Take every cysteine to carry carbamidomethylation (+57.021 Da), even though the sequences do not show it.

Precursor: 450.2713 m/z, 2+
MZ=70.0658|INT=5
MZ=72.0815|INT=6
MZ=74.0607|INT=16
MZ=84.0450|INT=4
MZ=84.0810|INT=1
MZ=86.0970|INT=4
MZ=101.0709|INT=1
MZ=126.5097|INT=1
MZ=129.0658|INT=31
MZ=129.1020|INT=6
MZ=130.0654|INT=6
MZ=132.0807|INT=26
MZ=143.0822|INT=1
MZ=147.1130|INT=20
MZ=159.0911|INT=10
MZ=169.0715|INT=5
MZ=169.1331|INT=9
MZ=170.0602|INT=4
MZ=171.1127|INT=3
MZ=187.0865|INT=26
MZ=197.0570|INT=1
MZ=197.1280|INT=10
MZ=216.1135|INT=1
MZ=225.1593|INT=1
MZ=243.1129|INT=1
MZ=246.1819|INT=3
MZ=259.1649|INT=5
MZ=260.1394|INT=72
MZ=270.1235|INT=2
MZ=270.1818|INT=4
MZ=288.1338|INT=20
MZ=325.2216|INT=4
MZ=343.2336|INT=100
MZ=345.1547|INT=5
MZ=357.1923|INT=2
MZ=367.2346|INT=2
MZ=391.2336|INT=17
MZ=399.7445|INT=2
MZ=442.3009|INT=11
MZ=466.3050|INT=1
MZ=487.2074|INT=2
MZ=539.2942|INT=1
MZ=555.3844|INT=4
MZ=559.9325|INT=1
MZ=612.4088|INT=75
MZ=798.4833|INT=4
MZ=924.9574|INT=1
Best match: TWGLVPVK (secure)
Modified residues: none | Formula: C44H70N10O10 | Calculated mass: 898.5276 Da | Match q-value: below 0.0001 | Protein match: NAD(P)-binding domain-containing protein (SMACR_05872, A0A8S8ZKC5) | Protein positions: 335-342 | Neutral mass: 898.528 Da | Residues the ladder does not order: none
Peak identities:
70.0658	P immonium
72.0815	V immonium
74.0607	a1
84.0810	K-17 immonium
86.0970	L/I immonium
129.1020	y1-18
147.1130	y1
159.0911	W immonium
169.1331	int(VP-28)
171.1127	int(GL)
197.1280	int(VP)
246.1819	y2
260.1394	a2
270.1235	b2-18
270.1818	int(GLV)
288.1338	b2
325.2216	y3-18
343.2336	y3
345.1547	b3
357.1923	int(WGL)
367.2346	int(GLVP)
391.2336	y7-17^2
399.7445	y7^2
442.3009	y4
539.2942	b5-18
555.3844	y5
612.4088	y6
798.4833	y7

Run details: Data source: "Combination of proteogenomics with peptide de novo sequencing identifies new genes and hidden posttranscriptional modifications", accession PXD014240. Sample: Sordaria macrospora. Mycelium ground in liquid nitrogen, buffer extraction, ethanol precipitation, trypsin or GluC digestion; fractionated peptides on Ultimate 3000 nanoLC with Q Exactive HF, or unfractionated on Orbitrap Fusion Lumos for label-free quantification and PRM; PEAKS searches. Sample details: strain: R19027 (wild type); genotype: wild type; genome: PRJNA391581; material: mycelium; time: 7 days; medium: BMM liquid medium; method: trypsin digestion, pH 8. Proteolysis: trypsin.